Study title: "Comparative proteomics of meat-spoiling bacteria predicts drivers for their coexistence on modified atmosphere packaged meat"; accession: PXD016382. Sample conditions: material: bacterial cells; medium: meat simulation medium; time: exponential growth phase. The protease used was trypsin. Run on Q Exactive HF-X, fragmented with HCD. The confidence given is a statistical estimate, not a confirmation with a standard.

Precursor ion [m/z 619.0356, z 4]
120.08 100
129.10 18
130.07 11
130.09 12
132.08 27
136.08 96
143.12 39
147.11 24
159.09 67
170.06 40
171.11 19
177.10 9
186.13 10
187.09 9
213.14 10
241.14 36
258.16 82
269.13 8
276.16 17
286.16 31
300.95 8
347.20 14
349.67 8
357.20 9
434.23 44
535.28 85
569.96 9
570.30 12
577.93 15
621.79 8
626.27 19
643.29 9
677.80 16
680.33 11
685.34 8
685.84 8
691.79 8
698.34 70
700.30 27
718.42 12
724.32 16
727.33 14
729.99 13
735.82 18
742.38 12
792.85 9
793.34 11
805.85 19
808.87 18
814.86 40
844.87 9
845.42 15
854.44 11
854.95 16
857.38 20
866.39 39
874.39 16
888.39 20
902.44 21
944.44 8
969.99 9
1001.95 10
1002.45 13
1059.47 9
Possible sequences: {"WVANDGVDYVLEATGFYTSAEK with a calcium ion in place of two protons (+37.947 Da); the site is not settled": 0.90}
Measured neutral mass: 2472.113 Da
Explained peaks: immonium F at 120.08; immonium Y at 136.08; y5 at 535.28; a2 at 258.16; y6 at 698.34; immonium W at 159.09; y4 at 434.23; internal VA-CO at 143.12; y15++ at 866.39; b2 at 286.16; y1 at 147.11; y8 at 902.44; b8 at 857.38; b6-NH3 at 626.27; internal VA at 171.11; y14++ at 808.87; y1-H2O at 129.10; y2 at 276.16; y12++ at 677.80; y7 at 845.42; y13++ at 727.33; y3 at 347.20; b9-H2O at 1002.45; y1-NH3 at 130.09; y2-NH3++ at 130.07; y6-H2O at 680.33; y18++ at 1001.95; b6 at 643.29; b3 at 357.20; y17++ at 944.44; y6++ at 349.67